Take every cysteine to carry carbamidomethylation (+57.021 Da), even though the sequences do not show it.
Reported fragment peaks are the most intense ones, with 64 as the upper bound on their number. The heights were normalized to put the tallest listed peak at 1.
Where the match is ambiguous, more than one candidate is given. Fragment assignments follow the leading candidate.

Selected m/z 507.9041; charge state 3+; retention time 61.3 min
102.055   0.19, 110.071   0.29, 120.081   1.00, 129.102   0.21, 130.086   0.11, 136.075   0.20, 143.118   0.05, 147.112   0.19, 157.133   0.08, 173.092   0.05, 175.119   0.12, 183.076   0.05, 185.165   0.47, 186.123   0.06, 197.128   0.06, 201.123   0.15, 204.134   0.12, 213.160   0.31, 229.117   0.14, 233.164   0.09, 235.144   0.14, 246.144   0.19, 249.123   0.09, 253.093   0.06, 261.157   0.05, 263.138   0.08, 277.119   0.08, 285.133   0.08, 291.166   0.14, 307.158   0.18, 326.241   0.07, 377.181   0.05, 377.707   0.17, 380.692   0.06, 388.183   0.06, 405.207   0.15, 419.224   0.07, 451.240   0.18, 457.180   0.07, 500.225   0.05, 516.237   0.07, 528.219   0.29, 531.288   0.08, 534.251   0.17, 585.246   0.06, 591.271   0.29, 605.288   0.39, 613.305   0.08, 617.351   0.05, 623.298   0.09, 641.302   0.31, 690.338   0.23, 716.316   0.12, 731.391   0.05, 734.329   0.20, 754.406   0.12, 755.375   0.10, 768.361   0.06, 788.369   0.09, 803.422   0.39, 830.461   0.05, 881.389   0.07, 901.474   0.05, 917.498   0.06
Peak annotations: 147.112 = y1 +K, 204.134 = y2 +G, 291.166 = y3 +S, 405.207 = y4 +N, 534.251 = y5 +E, 605.288 = y6 +A, 734.329 = y7 +E, 881.389 = y8 +F, 457.180 = b4, 528.219 = b5 +A, 641.302 = b6 +I, 788.369 = b7 +F, 129.102 = y1-H2O, 130.086 = y1-NH3, 186.123 = y2-H2O, 388.183 = y4-NH3, 516.237 = y5-H2O, 716.316 = y7-H2O, 623.298 = b6-H2O, 500.225 = a5, 613.305 = a6, 233.164 = int IF-CO, 249.123 = int FE-CO, 253.093 = int HD, 261.157 = int IF, 277.119 = int FE, 102.055 = E immonium, 110.071 = H immonium, 120.081 = F immonium
Proposed peptide: FGHDAIFEAENSGK 0.99
Modified residues: none; Chemical formula: C67H96N18O23; Precursor error: +0.6 ppm; Explained intensity: 52%; Bond coverage: 10 of 13; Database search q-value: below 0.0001; Order taken from the database: F1-D4

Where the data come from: The peptides come from proteins digested with trypsin. Fragmentation type: HCD.